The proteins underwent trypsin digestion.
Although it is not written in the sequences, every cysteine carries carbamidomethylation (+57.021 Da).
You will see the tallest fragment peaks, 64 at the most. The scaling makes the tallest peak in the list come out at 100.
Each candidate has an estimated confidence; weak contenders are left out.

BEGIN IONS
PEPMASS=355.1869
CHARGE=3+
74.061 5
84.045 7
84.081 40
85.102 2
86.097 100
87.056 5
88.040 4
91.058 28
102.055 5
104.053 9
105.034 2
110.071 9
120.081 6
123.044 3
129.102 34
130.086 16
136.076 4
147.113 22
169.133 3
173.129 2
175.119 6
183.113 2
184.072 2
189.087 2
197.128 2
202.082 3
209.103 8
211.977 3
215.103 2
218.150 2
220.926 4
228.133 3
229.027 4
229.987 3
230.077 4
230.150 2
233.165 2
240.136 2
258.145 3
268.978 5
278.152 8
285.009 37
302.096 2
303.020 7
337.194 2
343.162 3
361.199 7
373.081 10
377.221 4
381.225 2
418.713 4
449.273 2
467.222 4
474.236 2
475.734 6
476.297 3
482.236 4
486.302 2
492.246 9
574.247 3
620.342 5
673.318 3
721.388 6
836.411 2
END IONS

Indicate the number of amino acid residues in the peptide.
The peptide has 9 residues.

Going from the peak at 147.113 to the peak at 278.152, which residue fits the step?
The gap equals 131.039 and corresponds to methionine (M), which has a residue mass of 131.040.

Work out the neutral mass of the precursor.
1062.539 Da, from (m/z − 1.00728) × 3.

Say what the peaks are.
147.113 y1+ +K, 74.061 y1++, 278.152 y2+ +M, 377.221 y3+ +V, 492.246 y4+ +D, 620.342 y5+ +K, 721.388 y6+ +T, 361.199 y6++, 836.411 y7+ +D, 418.713 y7++, 475.734 y8++ +N, 228.133 b2+ +IN, 343.162 b3+ +D, 129.102 y1-H2O+, 130.086 y1-NH3+, 474.236 y4-H2O+, 467.222 y8-NH3++, 202.082 int ND-CO, 215.103 int DV, 230.077 int ND, 230.150 int TK, 84.081 immonium K-NH3, 86.097 immonium L/I, 87.056 immonium N, 88.040 immonium D, 104.053 immonium M

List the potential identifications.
{"INDTKDVMK": "secure"}

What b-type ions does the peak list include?
b2 and b3.

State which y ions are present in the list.
y1, y2, y3, y4, y5, y6, y7 and y8.

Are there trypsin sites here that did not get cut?
Missed cleavages: 1; C-terminal to K5.

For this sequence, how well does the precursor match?
From the calculated m/z, 355.1866, an error of +0.9 ppm follows.